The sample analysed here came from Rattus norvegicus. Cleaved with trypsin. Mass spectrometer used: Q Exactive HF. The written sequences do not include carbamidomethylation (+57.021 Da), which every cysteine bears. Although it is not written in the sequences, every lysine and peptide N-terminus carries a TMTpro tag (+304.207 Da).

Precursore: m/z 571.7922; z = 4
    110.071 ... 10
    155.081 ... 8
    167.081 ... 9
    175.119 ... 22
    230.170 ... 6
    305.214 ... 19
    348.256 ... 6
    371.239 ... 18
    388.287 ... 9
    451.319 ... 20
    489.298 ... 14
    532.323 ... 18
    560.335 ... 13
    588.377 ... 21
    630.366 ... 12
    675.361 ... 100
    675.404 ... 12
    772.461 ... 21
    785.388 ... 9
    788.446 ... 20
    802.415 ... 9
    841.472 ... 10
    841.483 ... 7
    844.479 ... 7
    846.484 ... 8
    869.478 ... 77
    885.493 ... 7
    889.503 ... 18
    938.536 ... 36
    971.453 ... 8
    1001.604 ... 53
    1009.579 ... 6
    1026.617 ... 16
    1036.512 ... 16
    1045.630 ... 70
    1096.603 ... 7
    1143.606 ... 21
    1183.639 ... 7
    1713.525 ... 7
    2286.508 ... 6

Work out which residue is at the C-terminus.
Lysine, K.

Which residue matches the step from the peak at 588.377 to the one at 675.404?
The peaks are 87.027 apart, matching serine (S) with residue mass 87.032.

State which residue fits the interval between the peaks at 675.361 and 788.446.
A gap of 113.085 fits leucine or isoleucine (L/I), residue mass 113.084.

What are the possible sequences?
PSADLTNSSAPS[+79.9663]PSHK
Estimated confidence: 99%

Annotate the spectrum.
imm(H): 110.071
whole tag: 305.214
y1: 451.319
b2: 489.298
b3: 560.335
y2: 588.377
b4: 675.361
y3: 675.404
y4: 772.461
b5: 788.446
y5-H3PO4: 841.483
y6-H3PO4: 938.536
y7-H3PO4: 1009.579
y6: 1036.512
y8-H3PO4: 1096.603
y9-H3PO4: 1183.639

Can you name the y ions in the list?
y1, y2, y3, y4 and y6.

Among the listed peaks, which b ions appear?
b2, b3, b4 and b5.